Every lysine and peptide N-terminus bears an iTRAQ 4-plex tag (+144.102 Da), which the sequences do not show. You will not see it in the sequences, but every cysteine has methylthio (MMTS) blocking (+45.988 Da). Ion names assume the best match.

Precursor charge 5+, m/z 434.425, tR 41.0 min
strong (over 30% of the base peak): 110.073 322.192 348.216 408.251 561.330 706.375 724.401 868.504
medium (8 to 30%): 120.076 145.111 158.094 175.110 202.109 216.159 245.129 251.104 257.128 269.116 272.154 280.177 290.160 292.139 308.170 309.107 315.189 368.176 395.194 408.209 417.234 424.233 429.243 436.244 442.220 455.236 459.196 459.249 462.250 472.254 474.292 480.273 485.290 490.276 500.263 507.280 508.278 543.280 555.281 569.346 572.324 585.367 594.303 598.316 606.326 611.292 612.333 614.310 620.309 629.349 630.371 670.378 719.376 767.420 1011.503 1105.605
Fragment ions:
322.19: y2+ +FR
459.25: y3+ +H
572.32: y4+ +I
629.35: y5+ +G
424.23: y10+++
500.26: y12+++ +LD
158.09: y1-NH3+
442.22: y3-NH3+
612.33: y5-NH3+
436.24: b3-CH4SO+
507.28: b4-CH4SO+
472.25: a3+
308.17: internal HAV
110.07: imm. H
145.11: whole tag
Top hit: AM(+15.99)HAVLDRNPHHGIHFR
Reliability: probable
Not ruled out: none
Mods: oxidation on M2; Monoisotopic mass: 2167.1092 Da; Share of listed intensity explained: 28%; Backbone bonds with an ion: 6 of 16; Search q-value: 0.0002; Protein's organism: Acidithiobacillus ferrooxidans; Residues the ladder does not order: A1-V5, L6-D7, R8-H12, F16-R17

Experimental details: The biological source of the sample is Acidithiobacillus ferrooxidans ATCC 53993. Enzyme: trypsin. MS instrument: TripleTOF 5600.